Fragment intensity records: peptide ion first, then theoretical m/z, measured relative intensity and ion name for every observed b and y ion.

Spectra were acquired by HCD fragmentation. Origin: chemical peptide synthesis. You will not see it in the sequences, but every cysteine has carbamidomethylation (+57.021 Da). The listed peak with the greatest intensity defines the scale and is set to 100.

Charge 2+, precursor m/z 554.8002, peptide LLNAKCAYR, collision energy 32
175.119(13) <y(1)>
227.175(29) <b(2)>
338.182(4) <y(2)>
341.218(19) <b(3)>
349.176(9) <y(5)²⁺>
384.695(14) <y(6)²⁺>
409.219(10) <y(3)>
412.255(5) <b(4)>
441.716(70) <y(7)²⁺>
498.258(56) <y(8)²⁺>
569.250(54) <y(4)>
697.345(44) <y(5)>
700.381(1) <b(6)>
768.382(42) <y(6)>
882.425(100) <y(7)>
934.482(2) <b(8)>
995.509(9) <y(8)>

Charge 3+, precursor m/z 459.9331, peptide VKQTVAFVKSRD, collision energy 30
228.171(22) <b(2)>
253.140(4) <y(4)²⁺>
290.146(3) <y(2)>
302.674(9) <y(5)²⁺>
356.229(9) <b(3)>
376.208(17) <y(6)²⁺>
377.178(29) <y(3)>
411.727(19) <y(7)²⁺>
457.277(4) <b(4)>
461.261(17) <y(8)²⁺>
505.273(54) <y(4)>
511.785(46) <y(9)²⁺>
556.345(3) <b(5)>
575.814(100) <y(10)²⁺>
604.341(41) <y(5)>
627.382(5) <b(6)>
639.862(38) <y(11)²⁺>
751.410(29) <y(6)>
774.451(9) <b(7)>
822.447(35) <y(7)>
873.519(1) <b(8)>
921.515(18) <y(8)>
1022.563(6) <y(9)>
1150.621(1) <y(10)>

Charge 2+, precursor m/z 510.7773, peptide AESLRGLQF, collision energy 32
166.086(39) <y(1)>
201.087(42) <b(2)>
288.119(5) <b(3)>
294.145(6) <y(2)>
364.208(2) <b(7)²⁺>
428.238(1) <b(8)²⁺>
557.304(8) <b(5)>
614.326(8) <b(6)>
620.352(11) <y(5)>
727.410(39) <b(7)>
733.436(10) <y(6)>
820.468(100) <y(7)>
855.468(39) <b(8)>
949.510(6) <y(8)>

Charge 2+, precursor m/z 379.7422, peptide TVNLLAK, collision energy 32
147.113(36) <y(1)>
201.123(40) <b(2)>
218.150(78) <y(2)>
315.166(12) <b(3)>
331.234(62) <y(3)>
428.250(3) <b(4)>
444.318(22) <y(4)>
541.334(20) <b(5)>
558.361(100) <y(5)>
657.429(21) <y(6)>

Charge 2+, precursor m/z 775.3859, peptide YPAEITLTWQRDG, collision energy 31
261.123(38) <b(2)>
332.160(22) <b(3)>
347.167(10) <y(3)>
461.203(44) <b(4)>
475.226(16) <y(4)>
574.287(15) <b(5)>
661.305(33) <y(5)>
675.335(5) <b(6)>
680.356(4) <b(11)²⁺>
693.854(37) <y(12)²⁺>
737.870(3) <b(12)²⁺>
762.353(55) <y(6)>
788.419(4) <b(7)>
875.437(42) <y(7)>
976.485(100) <y(8)>
1089.569(53) <y(9)>
1218.611(36) <y(10)>
1289.648(50) <y(11)>
1386.701(9) <y(12)>

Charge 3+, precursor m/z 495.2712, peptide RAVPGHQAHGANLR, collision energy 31
175.119(16) <y(1)>
309.677(37) <b(6)²⁺>
327.214(11) <b(3)>
334.185(43) <y(6)²⁺>
369.704(11) <y(7)²⁺>
373.706(100) <b(7)²⁺>
402.246(3) <y(3)>
409.225(52) <b(8)²⁺>
433.733(12) <y(8)²⁺>
477.754(20) <b(9)²⁺>
481.288(39) <b(5)>
502.263(8) <y(9)²⁺>
506.265(6) <b(10)²⁺>
530.305(74) <y(5)>
541.784(4) <b(11)²⁺>
579.300(21) <y(11)²⁺>
598.805(15) <b(12)²⁺>
618.347(62) <b(6)>
628.834(4) <y(12)²⁺>
655.347(6) <b(13)²⁺>
664.353(7) <y(13)²⁺>
667.363(79) <y(6)>
738.401(64) <y(7)>
746.406(12) <b(7)>
817.443(15) <b(8)>
866.459(16) <y(8)>

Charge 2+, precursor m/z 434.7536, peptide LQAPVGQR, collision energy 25
175.119(1) <y(1)>
242.150(57) <b(2)>
278.664(11) <y(5)²⁺>
313.187(22) <b(3)>
314.182(7) <y(6)²⁺>
360.199(5) <y(3)>
378.212(3) <y(7)²⁺>
459.267(2) <y(4)>
556.320(71) <y(5)>
627.357(100) <y(6)>
755.416(5) <y(7)>

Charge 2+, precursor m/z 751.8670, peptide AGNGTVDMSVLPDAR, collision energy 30
129.066(5) <b(2)>
175.119(10) <y(1)>
243.109(5) <b(3)>
246.156(67) <y(2)>
300.130(8) <b(4)>
361.183(5) <y(3)>
401.178(7) <b(5)>
458.236(73) <y(4)>
500.246(3) <b(6)>
571.320(45) <y(5)>
615.273(8) <b(7)>
670.388(20) <y(6)>
757.420(57) <y(7)>
888.461(45) <y(8)>
1003.488(100) <y(9)>
1102.556(56) <y(10)>
1203.604(14) <y(11)>
1260.625(10) <y(12)>

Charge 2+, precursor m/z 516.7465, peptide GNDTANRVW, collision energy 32
172.072(26) <b(2)>
205.097(37) <y(1)>
287.099(14) <b(3)>
304.166(6) <y(2)>
388.146(7) <b(4)>
460.267(14) <y(3)>
574.310(54) <y(4)>
645.347(100) <y(5)>
729.327(25) <b(7)>
746.394(64) <y(6)>
828.396(12) <b(8)>
861.421(56) <y(7)>

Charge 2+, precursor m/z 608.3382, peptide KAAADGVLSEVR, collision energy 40
175.119(55) <y(1)>
200.139(14) <b(2)>
271.176(14) <b(3)>
274.187(72) <y(2)>
342.214(8) <b(4)>
403.230(5) <y(3)>
457.241(11) <b(5)>
490.262(16) <y(4)>
603.346(27) <y(5)>
613.330(5) <b(7)>
702.414(8) <y(6)>
759.436(100) <y(7)>
874.463(34) <y(8)>
945.500(31) <y(9)>
1016.537(53) <y(10)>
1087.574(47) <y(11)>

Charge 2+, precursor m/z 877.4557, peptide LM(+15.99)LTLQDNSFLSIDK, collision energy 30
147.113(11) <y(1)>
261.127(100) <b(2)>
262.140(31) <y(2)>
374.211(27) <b(3)>
375.224(14) <y(3)>
462.256(40) <y(4)>
475.258(22) <b(4)>
575.340(13) <y(5)>
588.343(5) <b(5)>
722.408(5) <y(6)>
809.440(9) <y(7)>
923.483(17) <y(8)>
1038.510(38) <y(9)>
1166.569(48) <y(10)>
1279.653(37) <y(11)>
1380.701(35) <y(12)>
1493.785(30) <y(13)>

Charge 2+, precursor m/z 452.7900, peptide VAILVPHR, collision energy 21
171.113(29) <b(2)>
175.119(4) <y(1)>
254.653(2) <y(4)²⁺>
284.197(36) <b(3)>
311.195(3) <y(5)²⁺>
312.178(1) <y(2)>
367.737(55) <y(6)²⁺>
397.281(30) <b(4)>
403.256(16) <y(7)²⁺>
409.231(100) <y(3)>
496.349(15) <b(5)>
508.299(55) <y(4)>
621.383(68) <y(5)>
730.461(1) <b(7)>
734.467(33) <y(6)>
805.504(10) <y(7)>

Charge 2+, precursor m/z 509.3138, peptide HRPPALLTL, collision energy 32
132.102(12) <y(1)>
233.150(57) <y(2)>
280.159(12) <b(5)²⁺>
294.167(35) <b(2)>
336.701(49) <b(6)²⁺>
346.234(2) <y(3)>
393.243(49) <b(7)²⁺>
443.767(20) <b(8)²⁺>
559.310(30) <b(5)>
672.394(100) <b(6)>
724.460(14) <y(7)>
785.478(57) <b(7)>
880.561(3) <y(8)>
886.526(6) <b(8)>

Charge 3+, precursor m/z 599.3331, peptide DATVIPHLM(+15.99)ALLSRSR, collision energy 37
175.119(13) <y(1)>
187.071(30) <b(2)>
262.151(4) <y(2)>
288.119(49) <b(3)>
387.187(13) <b(4)>
505.284(2) <y(4)>
531.808(9) <y(9)²⁺>
600.338(100) <y(10)²⁺>
618.368(13) <y(5)>
648.864(77) <y(11)²⁺>
705.406(17) <y(12)²⁺>
731.452(2) <y(6)>
754.940(9) <y(13)²⁺>
802.489(4) <y(7)>
805.464(6) <y(14)²⁺>